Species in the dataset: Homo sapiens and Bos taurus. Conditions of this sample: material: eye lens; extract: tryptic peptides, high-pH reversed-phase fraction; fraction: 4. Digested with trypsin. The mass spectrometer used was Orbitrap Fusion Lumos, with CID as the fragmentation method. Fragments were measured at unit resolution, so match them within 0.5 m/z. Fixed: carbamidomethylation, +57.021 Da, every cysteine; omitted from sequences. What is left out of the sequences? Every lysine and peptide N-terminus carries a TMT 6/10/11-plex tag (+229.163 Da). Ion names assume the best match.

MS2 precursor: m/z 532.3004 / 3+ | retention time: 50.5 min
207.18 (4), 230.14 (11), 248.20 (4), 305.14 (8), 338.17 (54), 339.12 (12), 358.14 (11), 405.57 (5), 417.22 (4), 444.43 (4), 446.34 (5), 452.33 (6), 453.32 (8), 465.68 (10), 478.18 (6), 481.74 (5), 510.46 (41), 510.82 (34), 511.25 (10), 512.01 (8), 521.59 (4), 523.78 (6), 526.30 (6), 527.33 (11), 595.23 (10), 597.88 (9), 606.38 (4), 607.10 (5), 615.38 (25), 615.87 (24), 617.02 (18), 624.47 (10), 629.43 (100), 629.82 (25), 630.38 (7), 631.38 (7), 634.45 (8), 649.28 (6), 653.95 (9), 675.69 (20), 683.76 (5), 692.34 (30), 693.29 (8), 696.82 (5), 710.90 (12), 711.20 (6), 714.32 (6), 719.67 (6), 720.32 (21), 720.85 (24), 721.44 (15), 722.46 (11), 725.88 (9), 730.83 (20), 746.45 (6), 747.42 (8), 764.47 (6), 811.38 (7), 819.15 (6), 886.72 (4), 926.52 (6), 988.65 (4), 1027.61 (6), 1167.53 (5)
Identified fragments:
m/z 338.17: y2 +YR
m/z 595.23: y4 +QE
m/z 692.34: y5 +P
m/z 358.14: b1 +Q
m/z 634.45: b3 +YL
m/z 747.42: b4 +L
m/z 452.33: b5(2+) +R
m/z 629.43: b8(2+) +PQE
m/z 710.90: b9(2+) +Y
m/z 606.38: a3
m/z 693.29: y5 iso1
Top hit: QYLLRPQEYR
Estimated probability: 0.99
Modifications: only the fixed ones | Elemental formula: C70[13C]4H116N19[15N]O19 | Monoisotopic mass: 1593.8830 Da | Share of listed intensity explained: 31% | Measured neutral mass: 1593.879 Da